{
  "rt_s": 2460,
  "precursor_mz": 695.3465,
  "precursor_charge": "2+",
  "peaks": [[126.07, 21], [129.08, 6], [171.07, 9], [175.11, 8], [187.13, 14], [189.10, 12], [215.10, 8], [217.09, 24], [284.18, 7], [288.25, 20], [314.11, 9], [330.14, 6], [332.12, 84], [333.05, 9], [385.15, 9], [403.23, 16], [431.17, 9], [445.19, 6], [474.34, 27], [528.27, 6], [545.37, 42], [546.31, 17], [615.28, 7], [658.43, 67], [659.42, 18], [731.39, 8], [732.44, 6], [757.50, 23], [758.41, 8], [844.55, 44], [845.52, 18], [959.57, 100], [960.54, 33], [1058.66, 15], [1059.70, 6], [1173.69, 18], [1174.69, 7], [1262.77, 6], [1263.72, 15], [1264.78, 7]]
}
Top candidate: TDDVDSVIAGELR, probability 99%
Modifications: none
Monoisotopic mass: 1388.6783 Da
Precursor error: +0.1 ppm
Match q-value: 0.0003
Taxon: Ruminiclostridium cellulolyticum
Stretches of unproven order: T1-D2, G10-E11
Fragment ions: 175.11 [y1] | 189.10 [a2] | 217.09 [b2] | 288.25 [y2] | 314.11 [b3-H2O] | 332.12 [b3] | 403.23 [a4] | 431.17 [b4] | 474.34 [y4] | 528.27 [b5-H2O] | 545.37 [y5] | 546.31 [b5] | 615.28 [b6-H2O] | 658.43 [y6] | 659.42 [y6 isotope] | 757.50 [y7] | 758.41 [y7 isotope] | 844.55 [y8] | 959.57 [y9] | 960.54 [y9 isotope] | 1058.66 [y10] | 1059.70 [y10 isotope] | 1173.69 [y11] | 1174.69 [y11 isotope]

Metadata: The sample: organism: Ruminiclostridium cellulolyticum + Desulfovibrio vulgaris + Methanospirillum hungatei + Methanosaeta concilii; strain: H10 + Hildenborough + JF-1 + GP6; material: cells (quad-culture cell pellet); medium: modified VM medium with 10 g/L cellulose. Protease used: trypsin. How were the spectra acquired? On LTQ Orbitrap Elite, using HCD. Fragments were measured at unit resolution, so match them within 0.5 m/z.